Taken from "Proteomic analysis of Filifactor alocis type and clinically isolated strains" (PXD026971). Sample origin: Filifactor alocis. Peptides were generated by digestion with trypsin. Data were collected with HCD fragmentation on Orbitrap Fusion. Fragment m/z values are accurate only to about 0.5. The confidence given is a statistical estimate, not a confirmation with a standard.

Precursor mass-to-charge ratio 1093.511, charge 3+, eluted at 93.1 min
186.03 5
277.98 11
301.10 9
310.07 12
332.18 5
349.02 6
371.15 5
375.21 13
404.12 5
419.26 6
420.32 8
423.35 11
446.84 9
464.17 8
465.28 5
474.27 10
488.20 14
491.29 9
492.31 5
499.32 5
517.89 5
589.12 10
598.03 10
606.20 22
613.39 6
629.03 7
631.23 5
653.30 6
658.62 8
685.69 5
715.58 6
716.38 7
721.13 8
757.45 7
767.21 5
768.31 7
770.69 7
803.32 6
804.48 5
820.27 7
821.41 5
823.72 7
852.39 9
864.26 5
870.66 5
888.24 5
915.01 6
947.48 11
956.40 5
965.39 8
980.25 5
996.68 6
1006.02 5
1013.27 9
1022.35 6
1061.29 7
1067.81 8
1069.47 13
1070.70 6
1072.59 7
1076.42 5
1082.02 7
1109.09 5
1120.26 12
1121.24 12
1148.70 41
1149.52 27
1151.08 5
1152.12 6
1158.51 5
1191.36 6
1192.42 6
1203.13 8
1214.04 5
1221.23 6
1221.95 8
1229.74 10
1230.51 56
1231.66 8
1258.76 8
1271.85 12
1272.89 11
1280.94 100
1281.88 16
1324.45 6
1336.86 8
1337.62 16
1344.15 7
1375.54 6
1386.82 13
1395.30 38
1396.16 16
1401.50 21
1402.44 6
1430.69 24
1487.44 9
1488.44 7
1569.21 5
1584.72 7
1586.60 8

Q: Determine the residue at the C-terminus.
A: Lysine, written K.

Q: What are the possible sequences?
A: AAYNADITYGTNNEFGFDYLRDNMVIYK
How sure: very high

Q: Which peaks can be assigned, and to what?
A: y2 (310.07), y3 (423.35), y5 (653.30), y17^2 (1069.47), y18^2 (1120.26), y19^2 (1148.70), y20^2 (1230.51), y21^2 (1280.94), y22^2 (1337.62), y25^2 (1487.44), b4 (420.32), b5 (491.29), b6 (606.20), b8 (820.27), b20^2 (1121.24), b5-NH3 (474.27), b6-NH3 (589.12), b8-NH3 (803.32), b9-H2O (965.39), b10-H2O (1022.35), a3 (277.98), b8 isotope (821.41)

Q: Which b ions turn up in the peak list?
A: b4, b5, b6, b8 and b20.

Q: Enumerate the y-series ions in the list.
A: y2, y3, y5, y17, y18, y19, y20, y21, y22 and y25.

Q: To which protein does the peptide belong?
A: Protein translocase subunit SecA (secA, E8RK69), residues 163 to 190.